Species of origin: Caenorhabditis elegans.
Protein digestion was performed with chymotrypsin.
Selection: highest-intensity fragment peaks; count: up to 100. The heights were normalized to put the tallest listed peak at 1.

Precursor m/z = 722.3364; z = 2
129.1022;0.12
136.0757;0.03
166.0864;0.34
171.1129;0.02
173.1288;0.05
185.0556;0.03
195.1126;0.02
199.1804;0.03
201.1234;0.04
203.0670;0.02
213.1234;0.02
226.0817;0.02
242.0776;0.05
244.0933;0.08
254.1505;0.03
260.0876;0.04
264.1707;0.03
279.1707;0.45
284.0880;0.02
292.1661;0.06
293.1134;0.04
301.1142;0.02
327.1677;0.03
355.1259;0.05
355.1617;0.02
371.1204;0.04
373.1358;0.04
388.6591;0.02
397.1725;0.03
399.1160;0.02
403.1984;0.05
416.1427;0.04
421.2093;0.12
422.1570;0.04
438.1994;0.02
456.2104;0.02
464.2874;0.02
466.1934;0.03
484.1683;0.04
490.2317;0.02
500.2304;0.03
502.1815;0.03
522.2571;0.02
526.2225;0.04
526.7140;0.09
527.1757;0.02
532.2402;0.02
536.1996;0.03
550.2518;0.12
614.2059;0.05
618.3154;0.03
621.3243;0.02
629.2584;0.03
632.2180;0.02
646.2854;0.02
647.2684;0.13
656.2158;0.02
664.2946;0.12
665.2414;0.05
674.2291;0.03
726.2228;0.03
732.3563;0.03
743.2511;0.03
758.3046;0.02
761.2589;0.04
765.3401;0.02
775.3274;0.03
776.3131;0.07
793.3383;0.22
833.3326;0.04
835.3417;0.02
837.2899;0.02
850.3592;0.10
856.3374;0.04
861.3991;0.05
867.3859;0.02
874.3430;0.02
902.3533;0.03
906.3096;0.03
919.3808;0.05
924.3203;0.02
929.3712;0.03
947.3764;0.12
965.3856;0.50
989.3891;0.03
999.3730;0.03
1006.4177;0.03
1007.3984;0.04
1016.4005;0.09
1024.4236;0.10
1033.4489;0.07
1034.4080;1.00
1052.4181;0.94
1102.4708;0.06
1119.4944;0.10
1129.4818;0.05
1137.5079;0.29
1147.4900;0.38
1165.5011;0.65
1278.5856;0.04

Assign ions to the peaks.
y1 166.0864 | y2 279.1707 | b2 292.1661 | b3 421.2093 | b4 550.2518 | b5 664.2946 | b6 793.3383 | b6²⁺ 397.1725 | b7 850.3592 | b8 965.3856 | b9 1052.4181 | b9²⁺ 526.7140 | b10 1165.5011 | b11 1278.5856 | b3-H2O 403.1984 | b4-H2O 532.2402 | b5-H2O 646.2854 | b5-NH3 647.2684 | b6-H2O 775.3274 | b6-NH3 776.3131 | b6-NH3²⁺ 388.6591 | b7-NH3 833.3326 | b8-H2O 947.3764 | b9-H2O 1034.4080 | b10-H2O 1147.4900 | a2 264.1707 | a4 522.2571 | a6 765.3401 | a9 1024.4236 | a10 1137.5079 | SI-CO internal 173.1288 | DS-H2O internal 185.0556 | SI internal 201.1234 | DS internal 203.0670 | EN-H2O internal 226.0817 | GDS-H2O internal 242.0776 | EN internal 244.0933 | GDS internal 260.0876 | YE internal 293.1134 | NEG internal 301.1142 | EEN-H2O internal 355.1259 | EEN internal 373.1358 | NEGD internal 416.1427 | YEE internal 422.1570 | EENE internal 502.1815 | YEEN internal 536.1996 | immonium Y 136.0757

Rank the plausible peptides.
KYEENEGDSIIF
ID confidence: 0.99
Runners-up: -

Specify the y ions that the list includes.
y1 and y2.